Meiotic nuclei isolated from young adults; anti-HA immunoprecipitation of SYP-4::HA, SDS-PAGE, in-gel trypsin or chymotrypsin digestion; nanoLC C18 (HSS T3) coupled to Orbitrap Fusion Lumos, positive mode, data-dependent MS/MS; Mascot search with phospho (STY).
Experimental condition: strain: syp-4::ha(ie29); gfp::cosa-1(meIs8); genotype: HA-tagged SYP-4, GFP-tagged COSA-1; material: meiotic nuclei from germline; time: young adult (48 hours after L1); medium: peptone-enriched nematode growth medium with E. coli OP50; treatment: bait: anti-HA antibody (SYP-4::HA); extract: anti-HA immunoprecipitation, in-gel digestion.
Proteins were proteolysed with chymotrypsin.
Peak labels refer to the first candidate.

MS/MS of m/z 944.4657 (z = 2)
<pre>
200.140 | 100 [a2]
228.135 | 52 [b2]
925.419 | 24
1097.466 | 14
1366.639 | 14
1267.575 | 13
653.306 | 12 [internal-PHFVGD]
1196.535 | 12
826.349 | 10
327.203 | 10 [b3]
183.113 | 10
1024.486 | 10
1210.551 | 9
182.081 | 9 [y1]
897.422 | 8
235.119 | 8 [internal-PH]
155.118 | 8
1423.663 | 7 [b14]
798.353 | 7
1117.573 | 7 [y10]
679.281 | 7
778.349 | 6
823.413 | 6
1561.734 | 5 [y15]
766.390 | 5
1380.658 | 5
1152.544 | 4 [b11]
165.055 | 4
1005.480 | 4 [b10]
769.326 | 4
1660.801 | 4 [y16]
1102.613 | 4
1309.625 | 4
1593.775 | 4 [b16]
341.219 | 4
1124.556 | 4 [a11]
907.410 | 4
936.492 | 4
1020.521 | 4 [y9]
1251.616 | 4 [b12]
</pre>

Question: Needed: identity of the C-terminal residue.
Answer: Tyrosine (Y)

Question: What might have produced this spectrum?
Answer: NIVGGTDNPHFVGDIGIY
Estimated probability: 99%

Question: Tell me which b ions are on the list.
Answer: b2, b3, b10, b11, b12, b14 and b16.

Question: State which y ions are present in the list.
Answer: y1, y9, y10, y15 and y16.

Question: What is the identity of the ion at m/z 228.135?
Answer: m/z 228.135 is labelled b2, which refers to the first 2 residues (NI), charge 1+.